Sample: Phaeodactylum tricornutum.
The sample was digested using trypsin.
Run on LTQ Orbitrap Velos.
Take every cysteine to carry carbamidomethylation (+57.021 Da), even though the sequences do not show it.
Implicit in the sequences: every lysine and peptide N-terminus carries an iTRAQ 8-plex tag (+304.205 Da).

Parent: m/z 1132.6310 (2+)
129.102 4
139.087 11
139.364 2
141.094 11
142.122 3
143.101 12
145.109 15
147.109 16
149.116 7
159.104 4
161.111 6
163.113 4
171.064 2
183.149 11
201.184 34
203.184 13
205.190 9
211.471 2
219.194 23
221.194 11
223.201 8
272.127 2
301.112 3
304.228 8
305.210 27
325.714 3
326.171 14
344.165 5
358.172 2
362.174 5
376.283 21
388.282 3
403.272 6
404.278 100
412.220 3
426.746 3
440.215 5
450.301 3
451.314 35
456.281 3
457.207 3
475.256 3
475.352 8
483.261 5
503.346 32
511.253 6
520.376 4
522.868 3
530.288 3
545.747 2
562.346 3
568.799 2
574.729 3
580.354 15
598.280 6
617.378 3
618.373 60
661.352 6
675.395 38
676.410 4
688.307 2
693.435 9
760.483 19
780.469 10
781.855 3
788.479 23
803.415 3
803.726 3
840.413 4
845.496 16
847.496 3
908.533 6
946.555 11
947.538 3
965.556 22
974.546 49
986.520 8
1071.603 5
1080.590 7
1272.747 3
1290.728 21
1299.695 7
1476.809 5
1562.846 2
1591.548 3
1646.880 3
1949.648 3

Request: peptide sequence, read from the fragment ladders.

Precursor record: m/z 1132.6310 | charge 2+ | neutral mass 2263.247 Da.

y series, C-terminal residue first, counted from water plus a proton (19.018):
y1 451.314: +432.296 = K(+304.21)
y2 580.354: +129.040 = E
y3 693.435: +113.081 = L/I
y4 780.469: +87.034 = S
y 908.533: +128.064 = possibly Q, or A + G
y 965.556: +57.023 = G
y 1080.590: +115.034 = D
y 1290.728: +210.138 = possibly L/I + P
y 1476.809: +186.081 = possibly W, or A + D, or E + G, or S + V
Taking the last y ion from MH+ leaves 787.45 = an unread stretch

b ions: N-terminus first, starting mass one proton (1.007):
b1 404.278: +403.271 = V with the terminal +304.21
b2 503.346: +99.068 = V
b3 618.373: +115.027 = D
b4 675.395: +57.022 = G
b5 788.479: +113.084 = L/I
b6 845.496: +57.017 = G
b7 974.546: +129.050 = tentatively E
b8 1071.603: +97.057 = P
b10 1299.695: +228.092 = possibly D + L/I, or E + V, or M + P, or N + N

b 1071.603 plus y 1080.590 differs from the neutral mass plus two protons by 113.07 = L/I

Putting the steps together: VVDGLG(129.050 Da)PLDG(128.064 Da)SLEK. This is not a full sequence. Read L as L or I.

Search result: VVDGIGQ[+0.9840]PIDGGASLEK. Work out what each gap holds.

The gap of 129.050 is Q[+0.9840], calculated 129.043.
The gap of 128.064 is GA, calculated 128.059.
The whole peptide comes to 2263.252 Da, against 2263.247 measured.

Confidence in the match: confident, 99%
Assignments: 301.11 (int. DGGA); 305.21 (cleaved tag); 326.17 (int. PID); 376.28 (a1); 404.28 (b1); 440.22 (int. PIDGG); 451.31 (y1); 475.35 (a2); 503.35 (b2); 562.35 (y2-H2O); 580.35 (y2); 618.37 (b3); 675.40 (b4); 676.41 (y3-NH3); 693.44 (y3); 760.48 (a5); 780.47 (y4); 788.48 (b5); 845.50 (b6); 908.53 (y6); 947.54 (y7-H2O); 965.56 (y7); 974.55 (b7); 1071.60 (b8); 1080.59 (y8); 1290.73 (y10); 1299.70 (b10); 1476.81 (y12); 1646.88 (y14)